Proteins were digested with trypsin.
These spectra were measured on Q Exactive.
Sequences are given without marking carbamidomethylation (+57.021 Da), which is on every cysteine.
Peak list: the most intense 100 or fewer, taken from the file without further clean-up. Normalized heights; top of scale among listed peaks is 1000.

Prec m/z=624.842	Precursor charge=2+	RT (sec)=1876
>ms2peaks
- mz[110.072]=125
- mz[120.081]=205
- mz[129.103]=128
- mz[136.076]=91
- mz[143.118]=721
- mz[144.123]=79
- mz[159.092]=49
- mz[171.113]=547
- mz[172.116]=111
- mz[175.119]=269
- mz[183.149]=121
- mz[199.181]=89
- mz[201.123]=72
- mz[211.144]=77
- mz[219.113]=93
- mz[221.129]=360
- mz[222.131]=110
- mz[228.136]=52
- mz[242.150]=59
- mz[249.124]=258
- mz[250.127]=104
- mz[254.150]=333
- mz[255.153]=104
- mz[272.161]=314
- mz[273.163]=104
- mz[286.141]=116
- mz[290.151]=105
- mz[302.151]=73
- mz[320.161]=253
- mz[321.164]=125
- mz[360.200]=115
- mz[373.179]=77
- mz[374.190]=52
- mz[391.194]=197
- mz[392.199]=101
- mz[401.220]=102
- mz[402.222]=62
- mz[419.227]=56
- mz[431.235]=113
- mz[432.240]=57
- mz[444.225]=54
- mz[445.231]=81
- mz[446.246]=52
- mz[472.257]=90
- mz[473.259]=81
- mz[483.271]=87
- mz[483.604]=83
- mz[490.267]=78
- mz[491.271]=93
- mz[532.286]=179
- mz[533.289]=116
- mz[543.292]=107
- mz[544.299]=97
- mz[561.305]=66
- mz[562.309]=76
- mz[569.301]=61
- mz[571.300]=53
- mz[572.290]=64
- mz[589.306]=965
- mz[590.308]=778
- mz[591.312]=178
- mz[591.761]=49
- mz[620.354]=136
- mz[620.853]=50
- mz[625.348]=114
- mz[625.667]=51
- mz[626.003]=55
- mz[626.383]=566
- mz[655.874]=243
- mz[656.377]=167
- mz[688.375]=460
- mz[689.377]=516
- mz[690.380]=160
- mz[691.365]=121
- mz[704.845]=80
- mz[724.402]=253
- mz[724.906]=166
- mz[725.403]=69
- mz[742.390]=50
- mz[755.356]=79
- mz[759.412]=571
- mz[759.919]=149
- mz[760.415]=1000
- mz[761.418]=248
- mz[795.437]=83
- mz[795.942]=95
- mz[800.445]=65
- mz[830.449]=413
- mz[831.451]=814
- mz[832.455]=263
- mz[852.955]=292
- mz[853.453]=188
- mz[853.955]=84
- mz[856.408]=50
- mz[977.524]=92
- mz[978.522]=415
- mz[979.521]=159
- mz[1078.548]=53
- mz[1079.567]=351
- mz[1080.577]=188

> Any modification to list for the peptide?
None.

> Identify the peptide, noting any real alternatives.
AVTFAAVGTAGQR 99%

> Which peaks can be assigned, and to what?
ion	m/z
y6	589.306
a2	143.118
y8	759.412
b2	171.113
y7	688.375
y9	830.449
int. TF-CO	221.129
b3-H2O	254.150
b3	272.161
y1	175.119
int. TF	249.124
int. TFA	320.161
Imm-F	120.081
y5	532.286
int. TFA iso1	321.164
y5 iso1	533.289
y3	360.200
y4	431.235
b2 iso1	172.116
int. TF-CO iso1	222.131
b6-H2O	543.292
int. FAA	290.151
b3 iso1	273.163
int. TF iso1	250.127
b3-H2O iso1	255.153
b4-H2O	401.220
int. FA	219.113
y10	977.524
b5-H2O	472.257
a2 iso1	144.123
b5	490.267
int. TFA-H2O	302.151
int. VT	201.123
b6	561.305
int. AAV	242.150
y4 iso1	432.240
b4	419.227
y6-H2O	571.300
int. AVG	228.136
y8-NH3	742.390

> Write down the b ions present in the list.
b2, b3, b4, b5 and b6.

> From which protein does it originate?
Aldehyde dehydrogenase (VL15_16055, A0A0J5WPI0, Burkholderia cepacia), residues 279 to 291 (other genes whose proteins hold it: 16).

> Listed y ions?
y1, y3, y4, y5, y6, y7, y8, y9 and y10.